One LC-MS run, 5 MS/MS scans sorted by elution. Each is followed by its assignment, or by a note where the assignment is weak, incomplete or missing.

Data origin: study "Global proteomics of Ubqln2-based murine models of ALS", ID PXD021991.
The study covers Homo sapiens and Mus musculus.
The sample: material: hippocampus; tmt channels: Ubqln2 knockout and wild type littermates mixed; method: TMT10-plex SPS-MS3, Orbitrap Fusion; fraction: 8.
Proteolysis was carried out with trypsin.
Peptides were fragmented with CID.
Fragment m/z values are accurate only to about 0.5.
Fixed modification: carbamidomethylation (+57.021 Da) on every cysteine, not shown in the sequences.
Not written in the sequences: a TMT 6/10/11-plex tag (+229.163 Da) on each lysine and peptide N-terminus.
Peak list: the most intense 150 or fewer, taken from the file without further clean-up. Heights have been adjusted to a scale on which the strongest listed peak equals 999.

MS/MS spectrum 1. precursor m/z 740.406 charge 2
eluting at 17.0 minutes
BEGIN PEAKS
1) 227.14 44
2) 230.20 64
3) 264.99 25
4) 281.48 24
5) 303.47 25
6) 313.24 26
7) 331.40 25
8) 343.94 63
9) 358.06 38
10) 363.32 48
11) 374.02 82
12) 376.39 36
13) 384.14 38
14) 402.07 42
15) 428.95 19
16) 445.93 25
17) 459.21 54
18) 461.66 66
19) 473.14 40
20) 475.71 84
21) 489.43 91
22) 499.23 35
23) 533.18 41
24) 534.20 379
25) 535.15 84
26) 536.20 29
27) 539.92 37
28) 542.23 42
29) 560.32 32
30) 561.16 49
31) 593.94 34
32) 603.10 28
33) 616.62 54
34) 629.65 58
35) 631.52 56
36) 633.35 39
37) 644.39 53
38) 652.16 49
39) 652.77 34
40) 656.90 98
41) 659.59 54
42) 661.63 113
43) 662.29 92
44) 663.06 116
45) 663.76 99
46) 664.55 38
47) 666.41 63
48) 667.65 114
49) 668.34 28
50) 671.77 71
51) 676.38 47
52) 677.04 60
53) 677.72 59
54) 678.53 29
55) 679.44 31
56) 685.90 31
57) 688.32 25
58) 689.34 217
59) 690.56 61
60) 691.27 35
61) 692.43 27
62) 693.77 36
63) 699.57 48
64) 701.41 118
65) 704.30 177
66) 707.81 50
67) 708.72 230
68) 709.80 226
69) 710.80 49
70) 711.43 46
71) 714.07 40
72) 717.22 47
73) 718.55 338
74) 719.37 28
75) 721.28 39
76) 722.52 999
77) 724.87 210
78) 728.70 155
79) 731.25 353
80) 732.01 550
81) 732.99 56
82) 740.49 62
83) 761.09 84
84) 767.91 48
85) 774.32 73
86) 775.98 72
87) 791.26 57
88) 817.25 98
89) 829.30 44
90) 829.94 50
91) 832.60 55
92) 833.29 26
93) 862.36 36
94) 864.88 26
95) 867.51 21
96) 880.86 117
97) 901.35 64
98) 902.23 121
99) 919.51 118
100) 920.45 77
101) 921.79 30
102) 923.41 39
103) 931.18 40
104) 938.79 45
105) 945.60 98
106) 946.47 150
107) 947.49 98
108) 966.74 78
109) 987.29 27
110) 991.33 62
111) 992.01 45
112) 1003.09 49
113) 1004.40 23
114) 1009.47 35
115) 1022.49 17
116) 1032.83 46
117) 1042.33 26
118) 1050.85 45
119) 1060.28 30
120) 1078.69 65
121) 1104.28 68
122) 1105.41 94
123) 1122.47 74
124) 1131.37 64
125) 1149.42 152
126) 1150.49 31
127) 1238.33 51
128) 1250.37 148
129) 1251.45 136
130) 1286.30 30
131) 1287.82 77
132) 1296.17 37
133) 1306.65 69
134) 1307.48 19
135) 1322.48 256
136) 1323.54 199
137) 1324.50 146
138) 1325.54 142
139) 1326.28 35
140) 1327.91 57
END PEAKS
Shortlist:
  TASAEQEGTK, probability 99%
Calculated mass: 1478.7982 Da
Cleavages seen: 8 of 9
Protein's organism: Mus musculus
Neutral mass: 1478.797 Da
Peak labels:
- 374.02: a2
- 384.14: b2-H2O
- 402.07: b2
- 459.21: y2-H2O
- 534.20: y3
- 535.15: y3 iso1
- 542.23: b4-H2O
- 560.32: b4
- 663.06: y4
- 689.34: b5
- 731.25: precursor-H2O++
- 774.32: y5-NH3
- 791.26: y5
- 817.25: b6
- 946.47: b7
- 947.49: b7 iso1
- 991.33: y7
- 1104.28: b9
- 1149.42: y9
- 1150.49: y9 iso1

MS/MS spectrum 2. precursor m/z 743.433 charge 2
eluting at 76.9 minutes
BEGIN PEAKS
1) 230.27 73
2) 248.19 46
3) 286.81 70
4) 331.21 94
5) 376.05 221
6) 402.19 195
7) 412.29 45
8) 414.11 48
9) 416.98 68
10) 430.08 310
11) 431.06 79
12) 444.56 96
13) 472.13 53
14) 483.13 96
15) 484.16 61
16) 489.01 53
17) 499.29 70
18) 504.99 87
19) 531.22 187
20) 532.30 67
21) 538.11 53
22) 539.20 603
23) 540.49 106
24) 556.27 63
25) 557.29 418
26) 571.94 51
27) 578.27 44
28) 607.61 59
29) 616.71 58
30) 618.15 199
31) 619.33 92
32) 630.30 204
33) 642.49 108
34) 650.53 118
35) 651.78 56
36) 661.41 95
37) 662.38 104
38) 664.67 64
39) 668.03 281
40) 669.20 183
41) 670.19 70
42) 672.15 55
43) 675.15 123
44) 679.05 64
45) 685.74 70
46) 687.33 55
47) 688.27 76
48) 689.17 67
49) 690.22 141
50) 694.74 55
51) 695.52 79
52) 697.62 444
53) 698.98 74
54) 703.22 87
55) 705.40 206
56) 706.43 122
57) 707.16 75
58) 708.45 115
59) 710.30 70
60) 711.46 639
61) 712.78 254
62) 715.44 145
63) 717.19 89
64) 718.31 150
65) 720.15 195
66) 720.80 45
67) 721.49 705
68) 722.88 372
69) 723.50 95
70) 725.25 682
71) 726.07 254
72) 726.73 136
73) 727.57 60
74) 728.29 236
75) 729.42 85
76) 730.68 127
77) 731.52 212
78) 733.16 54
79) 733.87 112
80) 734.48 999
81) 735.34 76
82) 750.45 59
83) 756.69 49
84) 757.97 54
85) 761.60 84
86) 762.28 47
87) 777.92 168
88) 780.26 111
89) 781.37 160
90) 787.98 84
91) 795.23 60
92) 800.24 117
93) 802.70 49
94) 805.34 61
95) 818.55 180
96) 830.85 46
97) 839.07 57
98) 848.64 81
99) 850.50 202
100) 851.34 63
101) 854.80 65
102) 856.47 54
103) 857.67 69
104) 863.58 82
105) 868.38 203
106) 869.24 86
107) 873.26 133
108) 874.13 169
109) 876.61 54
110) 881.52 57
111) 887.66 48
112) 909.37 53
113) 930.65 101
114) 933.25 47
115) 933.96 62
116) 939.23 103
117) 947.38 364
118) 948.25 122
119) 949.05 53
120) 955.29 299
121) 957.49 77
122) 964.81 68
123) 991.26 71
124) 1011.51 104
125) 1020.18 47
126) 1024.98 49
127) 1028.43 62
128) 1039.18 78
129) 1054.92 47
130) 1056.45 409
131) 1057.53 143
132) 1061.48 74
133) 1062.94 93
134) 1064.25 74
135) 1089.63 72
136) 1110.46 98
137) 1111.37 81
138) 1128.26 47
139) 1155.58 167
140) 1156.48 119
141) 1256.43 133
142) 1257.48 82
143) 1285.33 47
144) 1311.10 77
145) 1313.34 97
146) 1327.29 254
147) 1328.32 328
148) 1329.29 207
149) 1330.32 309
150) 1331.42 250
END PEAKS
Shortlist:
  TVTSSLEYK, probability 99%
Calculated mass: 1484.8492 Da
Cleavages seen: 8 of 8
Protein's organism: Mus musculus
Neutral mass: 1484.851 Da
Peak labels:
- 331.21: b1
- 376.05: y1
- 402.19: a2
- 430.08: b2
- 431.06: b2 iso1
- 531.22: b3
- 532.30: b3 iso1
- 539.20: y2
- 618.15: b4
- 619.33: b4 iso1
- 668.03: y3
- 687.33: b5-H2O
- 705.40: b5
- 706.43: b5 iso1
- 734.48: precursor-H2O++
- 781.37: y4
- 800.24: b6-H2O
- 868.38: y5
- 869.24: y5 iso1
- 947.38: b7
- 948.25: b7 iso1
- 955.29: y6
- 1056.45: y7
- 1057.53: y7 iso1
- 1110.46: b8
- 1111.37: b8 iso1
- 1155.58: y8
- 1156.48: y8 iso1

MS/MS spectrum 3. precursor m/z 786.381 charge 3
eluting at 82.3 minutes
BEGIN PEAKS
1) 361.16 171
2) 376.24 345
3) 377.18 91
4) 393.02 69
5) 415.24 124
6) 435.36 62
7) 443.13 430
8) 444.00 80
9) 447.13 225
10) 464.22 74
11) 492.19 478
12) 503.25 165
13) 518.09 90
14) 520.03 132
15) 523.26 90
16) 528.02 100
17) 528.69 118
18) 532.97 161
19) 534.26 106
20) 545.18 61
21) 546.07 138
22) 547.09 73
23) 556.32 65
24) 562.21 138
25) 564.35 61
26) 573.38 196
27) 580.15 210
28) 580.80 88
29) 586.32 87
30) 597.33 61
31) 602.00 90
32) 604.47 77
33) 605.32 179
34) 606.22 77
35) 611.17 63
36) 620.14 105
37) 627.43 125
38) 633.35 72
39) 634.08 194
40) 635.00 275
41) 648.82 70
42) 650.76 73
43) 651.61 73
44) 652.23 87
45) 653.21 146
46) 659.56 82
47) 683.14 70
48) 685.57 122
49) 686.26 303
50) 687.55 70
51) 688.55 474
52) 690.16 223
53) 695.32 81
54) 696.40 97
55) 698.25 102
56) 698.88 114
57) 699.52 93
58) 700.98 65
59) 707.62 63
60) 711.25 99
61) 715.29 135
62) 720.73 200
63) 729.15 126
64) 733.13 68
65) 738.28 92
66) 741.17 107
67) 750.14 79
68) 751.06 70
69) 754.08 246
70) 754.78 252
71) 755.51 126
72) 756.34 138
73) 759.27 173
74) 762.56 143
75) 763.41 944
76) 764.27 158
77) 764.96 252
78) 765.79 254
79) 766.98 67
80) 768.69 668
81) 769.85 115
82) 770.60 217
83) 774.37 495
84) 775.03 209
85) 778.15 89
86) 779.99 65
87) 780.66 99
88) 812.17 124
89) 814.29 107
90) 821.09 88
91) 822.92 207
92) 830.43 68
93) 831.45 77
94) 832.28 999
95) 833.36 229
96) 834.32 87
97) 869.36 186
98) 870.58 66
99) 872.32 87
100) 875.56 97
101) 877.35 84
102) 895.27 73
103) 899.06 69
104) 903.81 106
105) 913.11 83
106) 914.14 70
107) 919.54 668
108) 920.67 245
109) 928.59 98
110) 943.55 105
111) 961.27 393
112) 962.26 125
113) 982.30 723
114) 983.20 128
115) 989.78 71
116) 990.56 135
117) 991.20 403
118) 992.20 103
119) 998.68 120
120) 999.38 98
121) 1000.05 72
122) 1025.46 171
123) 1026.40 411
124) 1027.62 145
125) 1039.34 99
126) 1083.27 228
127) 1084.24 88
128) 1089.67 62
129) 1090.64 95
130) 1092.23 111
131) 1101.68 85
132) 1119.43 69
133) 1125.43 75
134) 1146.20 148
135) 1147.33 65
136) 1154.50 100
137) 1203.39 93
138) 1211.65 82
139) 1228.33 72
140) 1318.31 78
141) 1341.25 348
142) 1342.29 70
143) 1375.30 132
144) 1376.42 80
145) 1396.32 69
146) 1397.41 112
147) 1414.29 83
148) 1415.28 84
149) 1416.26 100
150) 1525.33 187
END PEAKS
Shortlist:
  NVPSAGGGIGDGGQEPTTGN(+0.98)WR, probability 95%
Calculated mass: 2356.1247 Da
Cleavages seen: 14 of 21
Protein's organism: Mus musculus
Neutral mass: 2356.121 Da
Peak labels:
- 361.16: y2
- 415.24: a2
- 443.13: b2
- 444.00: b2 iso1
- 532.97: y4
- 545.18: y9++
- 597.33: b12-H2O++
- 634.08: y5
- 635.00: b13++
- 659.56: y12++
- 688.55: y13++
- 698.25: b5
- 698.88: b14++
- 738.28: b6-NH3
- 763.41: b15++
- 812.17: b7 or b16++
- 814.29: y7-H2O
- 830.43: y17++
- 832.28: y7
- 833.36: y7 iso1
- 869.36: b8
- 913.11: b18++
- 961.27: y8
- 962.26: y8 iso1
- 982.30: b9
- 983.20: b9 iso1
- 1039.34: b10
- 1092.23: b21++
- 1146.20: y10
- 1147.33: y10 iso1
- 1154.50: b11
- 1203.39: y11
- 1318.31: y12

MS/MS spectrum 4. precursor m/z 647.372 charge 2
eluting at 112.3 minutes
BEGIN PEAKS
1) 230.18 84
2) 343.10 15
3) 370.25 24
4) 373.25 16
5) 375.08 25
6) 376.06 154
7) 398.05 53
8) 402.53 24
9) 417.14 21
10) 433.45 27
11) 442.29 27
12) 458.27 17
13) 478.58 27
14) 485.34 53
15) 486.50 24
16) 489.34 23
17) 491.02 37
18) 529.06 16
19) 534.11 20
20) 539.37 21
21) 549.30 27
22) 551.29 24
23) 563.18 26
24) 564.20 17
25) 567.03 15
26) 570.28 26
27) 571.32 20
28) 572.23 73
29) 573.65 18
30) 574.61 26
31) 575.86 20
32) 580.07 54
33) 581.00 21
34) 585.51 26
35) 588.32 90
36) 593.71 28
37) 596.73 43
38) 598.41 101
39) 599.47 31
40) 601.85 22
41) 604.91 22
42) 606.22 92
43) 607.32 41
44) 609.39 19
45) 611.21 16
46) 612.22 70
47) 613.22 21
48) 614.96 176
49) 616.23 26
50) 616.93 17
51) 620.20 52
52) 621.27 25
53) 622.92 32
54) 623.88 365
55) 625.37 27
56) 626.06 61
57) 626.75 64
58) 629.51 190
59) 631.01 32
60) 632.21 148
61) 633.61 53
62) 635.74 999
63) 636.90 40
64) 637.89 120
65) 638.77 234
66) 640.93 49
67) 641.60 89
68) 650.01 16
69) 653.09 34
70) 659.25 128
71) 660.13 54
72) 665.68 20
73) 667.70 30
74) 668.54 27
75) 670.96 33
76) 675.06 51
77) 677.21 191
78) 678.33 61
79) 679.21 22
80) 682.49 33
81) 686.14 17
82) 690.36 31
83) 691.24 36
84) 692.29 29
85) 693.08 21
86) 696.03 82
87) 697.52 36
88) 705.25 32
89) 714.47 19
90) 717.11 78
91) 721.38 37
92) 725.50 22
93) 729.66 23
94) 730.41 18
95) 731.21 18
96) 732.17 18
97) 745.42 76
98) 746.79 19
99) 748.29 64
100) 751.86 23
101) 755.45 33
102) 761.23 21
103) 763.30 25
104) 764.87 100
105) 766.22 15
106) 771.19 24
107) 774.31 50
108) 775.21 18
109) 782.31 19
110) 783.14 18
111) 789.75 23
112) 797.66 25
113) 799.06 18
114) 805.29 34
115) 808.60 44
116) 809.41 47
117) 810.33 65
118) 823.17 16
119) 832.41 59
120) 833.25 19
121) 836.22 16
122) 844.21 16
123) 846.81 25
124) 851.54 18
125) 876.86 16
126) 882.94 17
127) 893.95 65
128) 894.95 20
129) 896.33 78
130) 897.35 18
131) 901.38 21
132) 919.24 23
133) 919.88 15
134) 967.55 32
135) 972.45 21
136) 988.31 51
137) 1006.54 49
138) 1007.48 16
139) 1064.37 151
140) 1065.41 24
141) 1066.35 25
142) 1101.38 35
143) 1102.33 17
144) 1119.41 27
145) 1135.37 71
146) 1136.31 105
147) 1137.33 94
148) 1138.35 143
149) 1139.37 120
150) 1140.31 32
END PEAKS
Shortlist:
  PASLFSSSLR, probability 90%
Calculated mass: 1292.7291 Da
Cleavages seen: 7 of 9
Neutral mass: 1292.729 Da
Peak labels:
- 370.25: a2
- 375.08: y3
- 485.34: b3
- 549.30: y5
- 570.28: a4
- 598.41: b4
- 599.47: b4 iso1
- 696.03: y6
- 745.42: b5
- 809.41: y7
- 832.41: b6
- 833.25: b6 iso1
- 896.33: y8
- 897.35: y8 iso1
- 901.38: b7-H2O
- 1006.54: b8
- 1007.48: b8 iso1

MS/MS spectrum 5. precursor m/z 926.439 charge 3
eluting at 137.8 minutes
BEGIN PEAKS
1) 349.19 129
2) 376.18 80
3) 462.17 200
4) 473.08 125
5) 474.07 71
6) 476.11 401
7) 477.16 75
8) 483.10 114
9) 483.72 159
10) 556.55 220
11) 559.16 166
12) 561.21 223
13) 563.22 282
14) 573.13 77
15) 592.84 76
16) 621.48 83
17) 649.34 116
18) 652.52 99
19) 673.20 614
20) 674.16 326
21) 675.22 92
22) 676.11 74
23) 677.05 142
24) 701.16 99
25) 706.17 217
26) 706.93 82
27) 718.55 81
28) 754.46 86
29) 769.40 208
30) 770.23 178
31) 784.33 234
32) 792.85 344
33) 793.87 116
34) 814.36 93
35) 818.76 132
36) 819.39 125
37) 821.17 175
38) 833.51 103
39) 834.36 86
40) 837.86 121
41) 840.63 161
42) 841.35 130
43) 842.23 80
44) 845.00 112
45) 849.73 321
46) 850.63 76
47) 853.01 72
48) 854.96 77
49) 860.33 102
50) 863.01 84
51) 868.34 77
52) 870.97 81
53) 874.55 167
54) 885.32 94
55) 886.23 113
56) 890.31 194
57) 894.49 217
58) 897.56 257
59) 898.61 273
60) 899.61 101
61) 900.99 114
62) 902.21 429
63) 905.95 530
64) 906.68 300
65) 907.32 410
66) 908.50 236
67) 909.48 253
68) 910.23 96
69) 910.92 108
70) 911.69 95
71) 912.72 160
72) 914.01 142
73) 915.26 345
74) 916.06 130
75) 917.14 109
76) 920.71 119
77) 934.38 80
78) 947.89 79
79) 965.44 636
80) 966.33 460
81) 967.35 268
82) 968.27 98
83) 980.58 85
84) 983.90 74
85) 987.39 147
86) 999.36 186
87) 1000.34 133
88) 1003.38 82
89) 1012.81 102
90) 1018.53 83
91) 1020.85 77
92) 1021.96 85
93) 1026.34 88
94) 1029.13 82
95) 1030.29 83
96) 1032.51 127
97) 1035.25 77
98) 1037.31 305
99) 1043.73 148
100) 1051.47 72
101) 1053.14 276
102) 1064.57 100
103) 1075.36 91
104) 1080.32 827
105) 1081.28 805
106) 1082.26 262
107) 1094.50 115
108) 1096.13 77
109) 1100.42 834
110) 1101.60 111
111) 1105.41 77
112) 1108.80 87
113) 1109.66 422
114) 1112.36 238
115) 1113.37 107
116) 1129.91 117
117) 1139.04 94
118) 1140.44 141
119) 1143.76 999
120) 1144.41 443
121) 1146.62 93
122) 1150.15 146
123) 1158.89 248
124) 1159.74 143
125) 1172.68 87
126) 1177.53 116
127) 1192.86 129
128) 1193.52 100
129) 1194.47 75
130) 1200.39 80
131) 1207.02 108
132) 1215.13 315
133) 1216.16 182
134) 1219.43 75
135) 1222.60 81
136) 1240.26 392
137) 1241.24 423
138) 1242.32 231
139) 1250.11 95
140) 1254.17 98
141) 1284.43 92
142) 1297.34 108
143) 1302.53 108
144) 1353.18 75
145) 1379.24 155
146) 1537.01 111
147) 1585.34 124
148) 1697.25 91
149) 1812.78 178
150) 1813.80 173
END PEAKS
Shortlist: unknown
Neutral mass: 2776.295 Da